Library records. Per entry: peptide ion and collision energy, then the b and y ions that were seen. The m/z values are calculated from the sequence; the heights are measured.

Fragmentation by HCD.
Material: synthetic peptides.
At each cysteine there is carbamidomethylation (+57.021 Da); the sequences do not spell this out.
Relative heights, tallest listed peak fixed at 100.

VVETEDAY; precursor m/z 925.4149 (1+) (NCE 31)
199.144: 100 <b2>
328.187: 45 <b3>
182.081: 24 <y1>
429.234: 19 <b4>
253.118: 11 <y2>
673.304: 11 <b6>
368.145: 7 <y3>
558.277: 5 <b5>
598.235: 3 <y5>
744.341: 3 <b7>
497.188: 2 <y4>

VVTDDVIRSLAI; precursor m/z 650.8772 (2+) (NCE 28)
1102.610: 100 <y10>
199.144: 60 <b2>
203.139: 27 <y2>
672.440: 22 <y6>
1001.563: 20 <y9>
1098.615: 20 <b10>
559.356: 18 <y5>
886.536: 16 <y8>
132.102: 13 <y1>
493.269: 11 <b9 2+>
771.509: 11 <y7>
1169.652: 10 <b11>
985.531: 9 <b9>
530.246: 8 <b5>
300.192: 7 <b3>
898.499: 5 <b8>
551.809: 4 <y10 2+>
585.330: 4 <b11 2+>
1201.679: 4 <y11>
449.753: 3 <b8 2+>
629.314: 3 <b6>
415.219: 2 <b4>
549.811: 2 <b10 2+>
742.398: 1 <b7>

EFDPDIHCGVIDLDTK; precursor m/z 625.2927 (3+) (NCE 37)
248.160: 100 <y2>
476.271: 34 <y4>
591.298: 34 <y5>
147.113: 29 <y1>
704.383: 28 <y6>
1020.503: 28 <y9>
579.285: 27 <y10 2+>
363.187: 24 <y3>
860.472: 23 <y8>
741.867: 15 <y13 2+>
1157.562: 11 <y10>
635.827: 9 <y11 2+>
693.340: 6 <y12 2+>
803.451: 5 <y7>
277.118: 4 <b2>

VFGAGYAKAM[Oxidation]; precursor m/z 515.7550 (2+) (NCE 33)
784.366: 100 <y8>
304.166: 67 <b3>
166.053: 64 <y1>
656.307: 61 <y6>
247.144: 60 <b2>
436.222: 54 <y4>
365.185: 51 <y3>
727.344: 20 <y7>
599.286: 18 <y5>
237.090: 14 <y2>
931.434: 13 <y9>
466.221: 6 <y9 2+>
364.176: 3 <y7 2+>
300.147: 2 <y5 2+>
328.657: 2 <y6 2+>
375.203: 2 <b4>

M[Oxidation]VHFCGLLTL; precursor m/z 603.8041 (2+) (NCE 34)
861.375: 100 <b7>
233.150: 68 <y2>
974.459: 44 <b8>
748.291: 39 <b6>
132.102: 21 <y1>
384.170: 12 <b3>
538.257: 10 <b9 2+>
531.238: 9 <b4>
691.269: 8 <b5>
374.649: 5 <b6 2+>
431.191: 2 <b7 2+>
1075.506: 2 <b9>

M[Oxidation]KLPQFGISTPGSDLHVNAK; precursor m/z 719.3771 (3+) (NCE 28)
1037.537: 100 <y10>
519.272: 88 <y10 2+>
389.222: 34 <b3>
884.455: 29 <y17 2+>
818.423: 26 <b7>
276.138: 24 <b2>
1225.617: 16 <y12>
466.257: 15 <b8 2+>
409.715: 13 <b7 2+>
931.507: 13 <b8>
569.796: 12 <y11 2+>
940.485: 12 <y9>
1138.585: 12 <y11>
568.320: 10 <y5>
698.365: 10 <y14 2+>
332.193: 9 <y3>
1119.587: 9 <b10>
614.333: 7 <b5>
761.401: 7 <b6>
509.773: 6 <b9 2+>
681.404: 6 <y6>
796.431: 6 <y7>
147.113: 4 <y1>
431.261: 4 <y4>
560.297: 4 <b10 2+>
613.312: 4 <y12 2+>
863.435: 4 <b16 2+>
1018.539: 4 <b9>
912.969: 3 <b17 2+>
940.997: 3 <y18 2+>
284.664: 1 <y5 2+>
771.899: 1 <y15 2+>
883.463: 1 <y8>
1005.509: 1 <b19 2+>

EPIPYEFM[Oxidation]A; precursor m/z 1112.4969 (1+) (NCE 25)
773.317: 100 <y6>
384.159: 7 <y3>
729.345: 6 <b6>
876.414: 6 <b7>
886.401: 5 <y7>
1023.449: 4 <b8>
513.201: 3 <y4>
237.090: 2 <y2>
600.303: 2 <b5>
437.239: 1 <b4>
983.454: 1 <y8>

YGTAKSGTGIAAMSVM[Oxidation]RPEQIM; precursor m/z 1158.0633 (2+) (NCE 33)
322.140: 100 <b3>
1379.648: 80 <y12>
608.304: 72 <b6>
1794.855: 57 <y17>
521.272: 53 <b5>
393.177: 52 <b4>
1549.754: 45 <y14>
665.325: 43 <b7>
936.479: 35 <b10>
617.296: 33 <y5>
961.978: 33 <y18 2+>
1106.533: 33 <y9>
766.373: 32 <b8>
1007.516: 32 <b11>
1707.823: 30 <y16>
1795.883: 30 <b18>
1308.611: 28 <y11>
773.397: 27 <y6>
823.394: 27 <b9>
1078.553: 27 <b12>
1083.538: 27 <b21 2+>
962.966: 25 <b19 2+>
1026.996: 25 <b20 2+>
1237.574: 25 <y10>
221.092: 17 <b2>